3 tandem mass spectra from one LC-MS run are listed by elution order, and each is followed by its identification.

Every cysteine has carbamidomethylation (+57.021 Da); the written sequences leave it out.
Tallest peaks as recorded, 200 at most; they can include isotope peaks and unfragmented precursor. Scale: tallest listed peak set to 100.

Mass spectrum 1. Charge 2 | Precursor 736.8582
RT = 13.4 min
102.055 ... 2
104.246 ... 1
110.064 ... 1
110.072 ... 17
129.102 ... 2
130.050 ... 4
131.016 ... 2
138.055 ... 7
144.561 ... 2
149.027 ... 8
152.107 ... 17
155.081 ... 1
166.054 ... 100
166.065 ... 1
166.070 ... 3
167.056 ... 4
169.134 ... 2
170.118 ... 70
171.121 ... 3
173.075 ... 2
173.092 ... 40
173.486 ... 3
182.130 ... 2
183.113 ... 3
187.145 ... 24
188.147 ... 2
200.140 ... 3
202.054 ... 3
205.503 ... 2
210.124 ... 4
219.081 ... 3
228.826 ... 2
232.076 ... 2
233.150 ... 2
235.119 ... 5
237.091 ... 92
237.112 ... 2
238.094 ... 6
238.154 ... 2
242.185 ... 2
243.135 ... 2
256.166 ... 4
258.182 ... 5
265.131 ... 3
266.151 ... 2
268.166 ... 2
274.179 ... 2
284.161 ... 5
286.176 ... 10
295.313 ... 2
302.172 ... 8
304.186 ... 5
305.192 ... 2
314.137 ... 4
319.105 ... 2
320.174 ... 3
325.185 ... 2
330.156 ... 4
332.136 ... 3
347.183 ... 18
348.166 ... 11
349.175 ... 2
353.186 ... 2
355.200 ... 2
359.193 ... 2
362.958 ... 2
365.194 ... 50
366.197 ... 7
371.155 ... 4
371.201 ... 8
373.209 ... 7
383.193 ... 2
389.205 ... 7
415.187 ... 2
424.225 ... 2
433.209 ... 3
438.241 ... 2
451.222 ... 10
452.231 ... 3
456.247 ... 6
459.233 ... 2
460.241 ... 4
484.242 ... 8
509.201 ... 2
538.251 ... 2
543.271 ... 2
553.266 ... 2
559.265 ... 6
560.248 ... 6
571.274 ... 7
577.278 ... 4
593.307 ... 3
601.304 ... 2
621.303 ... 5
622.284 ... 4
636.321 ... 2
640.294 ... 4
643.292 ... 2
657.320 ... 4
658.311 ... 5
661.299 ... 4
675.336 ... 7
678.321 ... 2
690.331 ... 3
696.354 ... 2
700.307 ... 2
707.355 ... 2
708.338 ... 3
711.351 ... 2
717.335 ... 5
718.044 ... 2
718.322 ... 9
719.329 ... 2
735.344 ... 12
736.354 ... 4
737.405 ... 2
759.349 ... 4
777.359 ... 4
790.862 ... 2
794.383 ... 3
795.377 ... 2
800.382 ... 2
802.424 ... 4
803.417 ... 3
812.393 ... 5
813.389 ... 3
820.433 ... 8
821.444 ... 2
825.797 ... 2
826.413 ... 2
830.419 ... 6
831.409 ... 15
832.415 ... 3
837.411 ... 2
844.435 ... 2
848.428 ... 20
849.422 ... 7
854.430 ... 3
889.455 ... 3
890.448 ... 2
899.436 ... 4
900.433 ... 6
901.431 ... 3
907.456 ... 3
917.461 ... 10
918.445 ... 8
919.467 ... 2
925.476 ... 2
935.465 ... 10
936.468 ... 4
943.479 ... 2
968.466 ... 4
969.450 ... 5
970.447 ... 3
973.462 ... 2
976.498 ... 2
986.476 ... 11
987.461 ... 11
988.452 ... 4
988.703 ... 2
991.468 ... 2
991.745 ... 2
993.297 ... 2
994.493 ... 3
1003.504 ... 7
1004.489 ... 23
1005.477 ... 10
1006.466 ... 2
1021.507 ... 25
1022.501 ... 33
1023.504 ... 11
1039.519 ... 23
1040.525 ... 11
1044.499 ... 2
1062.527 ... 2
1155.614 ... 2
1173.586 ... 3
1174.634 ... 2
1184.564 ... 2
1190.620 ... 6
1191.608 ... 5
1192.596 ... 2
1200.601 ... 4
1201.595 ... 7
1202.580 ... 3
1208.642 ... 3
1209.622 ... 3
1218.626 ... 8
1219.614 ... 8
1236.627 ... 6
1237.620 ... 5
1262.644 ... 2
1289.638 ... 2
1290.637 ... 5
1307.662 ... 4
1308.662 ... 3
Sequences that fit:
1. QVHPDTGISSK(hib)AM(ox) (prob. 90%)
Modifications: hydroxyisobutyrylation on K11 and oxidation on M13 | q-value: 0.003 | Neutral mass: 1471.702 Da
Fragment ions: 166.054 (y1); 237.091 (y2); 451.222 (y3); 538.251 (y4); 365.194 (b3); 577.278 (b5); 678.321 (b6); 848.428 (b8); 935.465 (b9); 1022.501 (b10); 1236.627 (b11); 1307.662 (b12); 102.055 (y1-CH4SO); 173.092 (y2-CH4SO); 219.081 (y2-H2O); 210.124 (b2-H2O); 347.183 (b3-H2O); 348.166 (b3-NH3); 559.265 (b5-H2O); 560.248 (b5-NH3); 661.299 (b6-NH3); 717.335 (b7-H2O); 718.322 (b7-NH3); 830.419 (b8-H2O); 831.409 (b8-NH3); 459.233 (b9-H2O²⁺); 1004.489 (b10-H2O); 1218.626 (b11-H2O); 1290.637 (b12-NH3); 200.140 (a2); 820.433 (a8); 994.493 (a10); 235.119 (internal HP); 258.182 (internal K(hib)A-CO); 274.179 (internal SK(hib)-CO); 284.161 (internal SK(hib)-H2O); 286.176 (internal K(hib)A); 302.172 (internal SK(hib)); 314.137 (internal PDT); 355.200 (internal SK(hib)A-H2O); 359.193 (internal TGIS); 371.155 (internal PDTG); 373.209 (internal SK(hib)A); 389.205 (internal SSK(hib)); 460.241 (internal SSK(hib)A); 484.242 (internal PDTGI); 571.274 (internal PDTGIS); 110.072 (imm H); 167.056 (y1 isotope); 238.094 (y2 isotope); 366.197 (b3 isotope); 719.329 (b7-NH3 isotope); 821.444 (a8 isotope); 832.415 (b8-NH3 isotope); 936.468 (b9 isotope); 1023.504 (b10 isotope); 1237.620 (b11 isotope); 1308.662 (b12 isotope)

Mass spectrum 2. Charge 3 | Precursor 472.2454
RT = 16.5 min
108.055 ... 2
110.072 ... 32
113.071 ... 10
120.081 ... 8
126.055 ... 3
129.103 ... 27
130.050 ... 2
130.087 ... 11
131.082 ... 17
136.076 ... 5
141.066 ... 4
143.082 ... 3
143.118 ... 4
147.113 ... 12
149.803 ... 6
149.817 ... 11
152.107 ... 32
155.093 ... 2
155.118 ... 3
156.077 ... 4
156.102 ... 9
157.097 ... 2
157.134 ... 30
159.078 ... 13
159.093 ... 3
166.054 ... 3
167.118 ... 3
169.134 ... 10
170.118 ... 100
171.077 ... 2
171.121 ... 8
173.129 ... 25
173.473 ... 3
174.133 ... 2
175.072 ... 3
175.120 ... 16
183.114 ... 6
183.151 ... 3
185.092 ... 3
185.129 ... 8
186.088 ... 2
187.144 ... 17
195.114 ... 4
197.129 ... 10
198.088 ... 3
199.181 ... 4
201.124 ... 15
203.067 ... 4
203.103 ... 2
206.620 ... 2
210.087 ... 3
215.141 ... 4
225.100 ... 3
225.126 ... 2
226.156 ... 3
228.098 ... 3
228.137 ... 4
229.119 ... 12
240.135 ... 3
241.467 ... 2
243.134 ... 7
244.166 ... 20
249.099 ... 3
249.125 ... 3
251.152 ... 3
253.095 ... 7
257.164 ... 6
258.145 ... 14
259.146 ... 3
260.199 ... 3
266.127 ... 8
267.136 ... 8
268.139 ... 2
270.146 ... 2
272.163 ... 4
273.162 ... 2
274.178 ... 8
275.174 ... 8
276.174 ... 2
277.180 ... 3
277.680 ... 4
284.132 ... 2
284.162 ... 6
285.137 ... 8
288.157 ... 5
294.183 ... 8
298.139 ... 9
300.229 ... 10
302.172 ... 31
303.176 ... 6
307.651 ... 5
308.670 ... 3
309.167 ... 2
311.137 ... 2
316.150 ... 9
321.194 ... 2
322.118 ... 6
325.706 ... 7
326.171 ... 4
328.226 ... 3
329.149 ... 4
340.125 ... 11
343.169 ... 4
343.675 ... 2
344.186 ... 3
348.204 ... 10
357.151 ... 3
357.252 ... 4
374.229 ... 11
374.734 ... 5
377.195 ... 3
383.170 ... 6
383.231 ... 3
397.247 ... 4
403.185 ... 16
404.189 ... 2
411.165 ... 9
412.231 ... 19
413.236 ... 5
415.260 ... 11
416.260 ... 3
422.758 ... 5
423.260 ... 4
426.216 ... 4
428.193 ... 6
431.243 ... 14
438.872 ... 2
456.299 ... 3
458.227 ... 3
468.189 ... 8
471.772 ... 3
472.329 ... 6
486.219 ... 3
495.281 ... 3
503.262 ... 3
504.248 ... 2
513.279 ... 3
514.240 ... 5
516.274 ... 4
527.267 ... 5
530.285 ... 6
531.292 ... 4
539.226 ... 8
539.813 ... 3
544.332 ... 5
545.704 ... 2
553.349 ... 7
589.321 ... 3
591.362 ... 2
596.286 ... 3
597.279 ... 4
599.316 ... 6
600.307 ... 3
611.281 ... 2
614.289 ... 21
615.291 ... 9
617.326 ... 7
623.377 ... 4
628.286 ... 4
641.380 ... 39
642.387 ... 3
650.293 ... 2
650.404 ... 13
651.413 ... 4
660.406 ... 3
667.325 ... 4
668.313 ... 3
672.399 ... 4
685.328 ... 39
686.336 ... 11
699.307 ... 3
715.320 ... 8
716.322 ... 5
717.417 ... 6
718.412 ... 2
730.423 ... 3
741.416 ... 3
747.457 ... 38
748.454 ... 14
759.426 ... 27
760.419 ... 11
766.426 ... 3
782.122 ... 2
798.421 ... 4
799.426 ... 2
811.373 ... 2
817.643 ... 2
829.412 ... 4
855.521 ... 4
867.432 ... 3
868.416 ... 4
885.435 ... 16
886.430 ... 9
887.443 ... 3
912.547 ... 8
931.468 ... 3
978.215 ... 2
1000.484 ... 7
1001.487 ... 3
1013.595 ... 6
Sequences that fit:
1. SK(hib)LDSLASDHQK (prob. 85%)
Modifications: hydroxyisobutyrylation on K2 | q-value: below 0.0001 | Neutral mass: 1413.714 Da
Fragment ions: 147.113 (y1); 275.174 (y2); 412.231 (y3); 206.620 (y3²⁺); 527.267 (y4); 614.289 (y5); 307.651 (y5²⁺); 685.328 (y6); 343.169 (y6²⁺); 798.421 (y7); 885.435 (y8); 1000.484 (y9); 302.172 (b2); 415.260 (b3); 530.285 (b4); 617.326 (b5); 309.167 (b5²⁺); 129.103 (y1-H2O); 130.087 (y1-NH3); 257.164 (y2-H2O); 258.145 (y2-NH3); 596.286 (y5-H2O); 597.279 (y5-NH3); 667.325 (y6-H2O); 668.313 (y6-NH3); 867.432 (y8-H2O); 868.416 (y8-NH3); 284.162 (b2-H2O); 397.247 (b3-H2O); 599.316 (b5-H2O); 274.178 (a2); 589.321 (a5); 272.163 (internal SLA); 298.139 (internal LDS-H2O); 316.150 (internal LDS); 322.118 (internal SDH-H2O); 340.125 (internal SDH); 411.165 (internal ASDH); 468.189 (internal SDHQ); 110.072 (imm H); 259.146 (y2-NH3 isotope); 276.174 (y2 isotope); 303.176 (b2 isotope); 343.675 (y6²⁺ isotope); 413.236 (y3 isotope); 416.260 (b3 isotope); 531.292 (b4 isotope); 615.291 (y5 isotope); 686.336 (y6 isotope); 799.426 (y7 isotope); 886.430 (y8 isotope); 1001.487 (y9 isotope)

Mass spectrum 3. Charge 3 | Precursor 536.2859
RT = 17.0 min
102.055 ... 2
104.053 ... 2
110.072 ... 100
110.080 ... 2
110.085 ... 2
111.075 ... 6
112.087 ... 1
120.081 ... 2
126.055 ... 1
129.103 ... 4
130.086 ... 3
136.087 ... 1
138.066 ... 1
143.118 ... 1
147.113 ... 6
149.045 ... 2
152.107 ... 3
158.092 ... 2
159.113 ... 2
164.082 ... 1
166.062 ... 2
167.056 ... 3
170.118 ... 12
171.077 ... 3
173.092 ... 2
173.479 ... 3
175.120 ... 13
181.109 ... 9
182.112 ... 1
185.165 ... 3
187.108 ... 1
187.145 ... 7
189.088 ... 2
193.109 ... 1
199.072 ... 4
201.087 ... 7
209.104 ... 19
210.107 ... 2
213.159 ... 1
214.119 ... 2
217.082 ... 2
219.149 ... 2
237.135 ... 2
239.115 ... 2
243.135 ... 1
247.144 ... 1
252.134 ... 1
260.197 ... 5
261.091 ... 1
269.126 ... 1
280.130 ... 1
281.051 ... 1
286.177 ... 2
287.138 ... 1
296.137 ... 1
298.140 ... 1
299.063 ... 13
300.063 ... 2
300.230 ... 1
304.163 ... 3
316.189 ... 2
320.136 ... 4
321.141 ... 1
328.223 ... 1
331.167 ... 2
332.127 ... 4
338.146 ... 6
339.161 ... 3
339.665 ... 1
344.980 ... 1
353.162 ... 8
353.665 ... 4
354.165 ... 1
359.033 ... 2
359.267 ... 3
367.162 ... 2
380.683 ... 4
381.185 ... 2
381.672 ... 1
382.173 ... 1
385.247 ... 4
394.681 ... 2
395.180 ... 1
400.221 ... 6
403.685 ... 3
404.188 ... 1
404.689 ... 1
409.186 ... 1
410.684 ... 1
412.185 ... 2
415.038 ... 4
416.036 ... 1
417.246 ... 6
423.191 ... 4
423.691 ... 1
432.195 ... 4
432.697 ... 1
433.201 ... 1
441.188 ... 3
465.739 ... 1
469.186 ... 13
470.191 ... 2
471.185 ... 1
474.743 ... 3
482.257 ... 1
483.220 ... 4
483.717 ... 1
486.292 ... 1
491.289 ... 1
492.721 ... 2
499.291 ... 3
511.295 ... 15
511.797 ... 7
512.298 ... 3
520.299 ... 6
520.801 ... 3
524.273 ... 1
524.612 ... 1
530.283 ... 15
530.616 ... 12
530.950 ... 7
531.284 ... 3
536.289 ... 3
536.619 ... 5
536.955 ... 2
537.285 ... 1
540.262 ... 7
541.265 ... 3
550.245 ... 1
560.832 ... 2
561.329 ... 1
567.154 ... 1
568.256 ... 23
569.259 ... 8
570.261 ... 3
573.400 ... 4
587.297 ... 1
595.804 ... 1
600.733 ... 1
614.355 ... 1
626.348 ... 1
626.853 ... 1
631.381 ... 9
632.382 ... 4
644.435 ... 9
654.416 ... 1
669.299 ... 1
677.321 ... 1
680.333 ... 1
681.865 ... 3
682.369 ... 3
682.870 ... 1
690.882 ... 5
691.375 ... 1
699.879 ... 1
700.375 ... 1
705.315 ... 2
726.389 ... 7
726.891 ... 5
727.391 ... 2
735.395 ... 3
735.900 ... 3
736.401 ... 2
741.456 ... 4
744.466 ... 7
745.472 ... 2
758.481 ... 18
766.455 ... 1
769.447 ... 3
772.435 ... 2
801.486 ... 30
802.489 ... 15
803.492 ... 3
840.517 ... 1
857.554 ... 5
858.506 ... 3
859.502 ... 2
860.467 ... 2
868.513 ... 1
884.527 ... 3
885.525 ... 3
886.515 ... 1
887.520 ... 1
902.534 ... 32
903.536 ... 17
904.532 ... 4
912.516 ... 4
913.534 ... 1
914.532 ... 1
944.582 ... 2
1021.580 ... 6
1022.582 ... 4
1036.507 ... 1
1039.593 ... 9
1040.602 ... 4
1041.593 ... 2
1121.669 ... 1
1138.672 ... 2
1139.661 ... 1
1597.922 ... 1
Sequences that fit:
1. HAEMVHTGLK(hib)LER (prob. 90%)
Modifications: hydroxyisobutyrylation on K10 | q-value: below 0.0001 | Protein match: Adenylyl cyclase-associated protein 1 (Cap1, P40124) | Neutral mass: 1605.836 Da
Fragment ions: 175.120 (y1); 304.163 (y2); 417.246 (y3); 631.381 (y4); 316.189 (y4²⁺); 744.466 (y5); 801.486 (y6); 902.534 (y7); 1039.593 (y8); 520.299 (y8²⁺); 1138.672 (y9); 699.879 (y11²⁺); 735.395 (y12²⁺); 209.104 (b2); 338.146 (b3); 469.186 (b4); 568.256 (b5); 705.315 (b6); 353.162 (b6²⁺); 403.685 (b7²⁺); 432.195 (b8²⁺); 595.804 (b10²⁺); 158.092 (y1-NH3); 287.138 (y2-NH3); 400.221 (y3-NH3); 614.355 (y4-NH3); 884.527 (y7-H2O); 1021.580 (y8-H2O); 511.295 (y8-H2O²⁺); 560.832 (y9-H2O²⁺); 626.348 (y10-H2O²⁺); 726.389 (y12-H2O²⁺); 320.136 (b3-H2O); 550.245 (b5-H2O); 394.681 (b7-H2O²⁺); 423.191 (b8-H2O²⁺); 587.297 (b10-NH3²⁺); 181.109 (a2); 540.262 (a5); 677.321 (a6); 530.283 (prec-H2O³⁺); 536.289 (prec³⁺); 173.092 (internal AE-CO); 201.087 (internal AE); 237.135 (internal VH); 239.115 (internal HT); 243.135 (internal LE); 261.091 (internal EM); 296.137 (internal HTG); 300.230 (internal LK(hib)-CO); 328.223 (internal LK(hib)); 332.127 (internal AEM); 385.247 (internal GLK(hib)); 486.292 (internal TGLK(hib)); 102.055 (imm E); 104.053 (imm M); 110.072 (imm H); 112.087 (imm R-NH3); 111.075 (imm H isotope); 182.112 (a2 isotope); 210.107 (b2 isotope); 321.141 (b3-H2O isotope); 353.665 (b6²⁺ isotope); 354.165 (b6²⁺ 2nd isotope); 395.180 (b7-H2O²⁺ isotope); 404.188 (b7²⁺ isotope); 404.689 (b7²⁺ 2nd isotope); 423.691 (b8-H2O²⁺ isotope); 432.697 (b8²⁺ isotope); 433.201 (b8²⁺ 2nd isotope); 470.191 (b4 isotope); 511.797 (y8-H2O²⁺ isotope); 512.298 (y8-H2O²⁺ 2nd isotope); 520.801 (y8²⁺ isotope); 530.616 (prec-H2O³⁺ isotope); 530.950 (prec-H2O³⁺ 2nd isotope); 531.284 (prec-H2O³⁺ 3rd isotope); 536.619 (prec³⁺ isotope); 536.955 (prec³⁺ 2nd isotope); 537.285 (prec³⁺ 3rd isotope); 541.265 (a5 isotope); 561.329 (y9-H2O²⁺ isotope); 569.259 (b5 isotope); 570.261 (b5 2nd isotope); 626.853 (y10-H2O²⁺ isotope); 632.382 (y4 isotope); 700.375 (y11²⁺ isotope); 726.891 (y12-H2O²⁺ isotope); 727.391 (y12-H2O²⁺ 2nd isotope); 735.900 (y12²⁺ isotope); 736.401 (y12²⁺ 2nd isotope); 745.472 (y5 isotope); 802.489 (y6 isotope); 803.492 (y6 2nd isotope); 885.525 (y7-H2O isotope); 903.536 (y7 isotope); 904.532 (y7 2nd isotope); 1022.582 (y8-H2O isotope); 1040.602 (y8 isotope)

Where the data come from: Source organism: Mus musculus. The study examines how lactate accumulating during the ischemia stage of ischemic stroke affects brain injury through protein lysine lactylation. Label-free proteome and lactylproteome profiling compared mouse ischemic cortex from sham mice, mice after 6 h ischemia, and mice after 1.5 h ischemia plus 24 h reperfusion, with three replicates per group. The protease used was trypsin. Mass spectrometer: Q Exactive Plus. Fragmentation method: HCD.